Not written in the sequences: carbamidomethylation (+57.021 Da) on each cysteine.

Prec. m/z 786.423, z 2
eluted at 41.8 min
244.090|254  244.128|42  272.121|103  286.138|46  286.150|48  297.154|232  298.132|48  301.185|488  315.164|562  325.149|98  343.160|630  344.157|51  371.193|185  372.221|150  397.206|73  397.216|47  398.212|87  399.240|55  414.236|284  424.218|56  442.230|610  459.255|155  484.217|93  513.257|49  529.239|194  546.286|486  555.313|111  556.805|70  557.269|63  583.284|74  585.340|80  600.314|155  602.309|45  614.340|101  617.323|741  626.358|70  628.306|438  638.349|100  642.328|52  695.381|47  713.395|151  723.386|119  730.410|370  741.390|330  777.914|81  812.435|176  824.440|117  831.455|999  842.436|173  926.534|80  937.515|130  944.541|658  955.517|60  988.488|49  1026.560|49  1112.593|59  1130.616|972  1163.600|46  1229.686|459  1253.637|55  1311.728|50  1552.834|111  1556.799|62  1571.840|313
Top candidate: ADGVVWLTIASSAPGK
P(correct): 0.99
Mods: none | Intensity explained: 82% | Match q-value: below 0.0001 | From protein: Thiol-disulfide isomerase and thioredoxin (CCNA_00220, A0A0H3C425) | Measured neutral mass: 1570.831 Da | Stretches of unproven order: A1-G3, P14-K16
Annotated peaks:
831.455,y9
1130.616,y11
617.323,y7
944.541,y10
343.160,b4
442.230,b5
315.164,a4
301.185,y3
546.286,y6
1229.686,y12
628.306,b6
730.410,y8
741.390,b7
1571.840,prec
414.236,a5
244.090,b3
371.193,int. DGVV
842.436,b8
459.255,y5
600.314,a6
713.395,a7
372.221,y4
937.515,b9-H2O
723.386,b7-H2O
272.121,int. DGV
325.149,b4-H2O
777.914,prec-NH3++
926.534,y10-H2O
556.805,y11-H2O++
955.517,b9
424.218,b5-H2O
399.240,int. VWL
1253.637,b13-H2O
1311.728,y13-NH3
1026.560,b10

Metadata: In terms of species, the sample is from Caulobacter vibrioides NA1000. Experimental condition: strain: NA1000; material: whole cells. Proteolytic enzyme: trypsin. The instrument was timsTOF Pro.